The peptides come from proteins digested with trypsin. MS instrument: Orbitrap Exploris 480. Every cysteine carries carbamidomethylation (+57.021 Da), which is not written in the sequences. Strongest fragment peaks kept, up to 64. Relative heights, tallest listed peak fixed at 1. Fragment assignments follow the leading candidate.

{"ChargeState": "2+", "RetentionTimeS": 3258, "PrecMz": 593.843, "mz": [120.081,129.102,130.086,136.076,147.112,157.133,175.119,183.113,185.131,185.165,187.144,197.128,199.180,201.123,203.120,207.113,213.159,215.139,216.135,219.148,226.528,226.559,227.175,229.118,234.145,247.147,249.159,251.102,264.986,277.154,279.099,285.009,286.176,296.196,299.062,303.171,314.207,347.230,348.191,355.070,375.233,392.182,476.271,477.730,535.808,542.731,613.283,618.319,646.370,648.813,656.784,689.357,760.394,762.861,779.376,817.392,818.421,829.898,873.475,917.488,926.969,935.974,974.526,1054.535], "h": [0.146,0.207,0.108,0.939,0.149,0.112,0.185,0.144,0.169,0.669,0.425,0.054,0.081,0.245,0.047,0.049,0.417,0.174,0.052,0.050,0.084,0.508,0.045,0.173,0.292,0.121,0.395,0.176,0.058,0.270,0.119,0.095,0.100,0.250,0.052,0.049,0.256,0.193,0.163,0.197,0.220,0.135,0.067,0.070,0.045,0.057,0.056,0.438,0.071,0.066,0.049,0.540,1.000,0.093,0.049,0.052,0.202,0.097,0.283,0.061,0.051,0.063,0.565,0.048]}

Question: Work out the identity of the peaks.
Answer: 175.119 is y1; 185.165 is a2; 213.159 is b2; 286.176 is TIA internal; 296.196 is b3-H2O; 314.207 is b3; 375.233 is y3; 618.319 is y6; 689.357 is y7; 760.394 is y8; 873.475 is y9; 974.526 is y10

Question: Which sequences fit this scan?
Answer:
- LVTIAAGADSIR - 0.99

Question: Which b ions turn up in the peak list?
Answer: b2 and b3.

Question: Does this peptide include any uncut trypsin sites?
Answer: None were missed.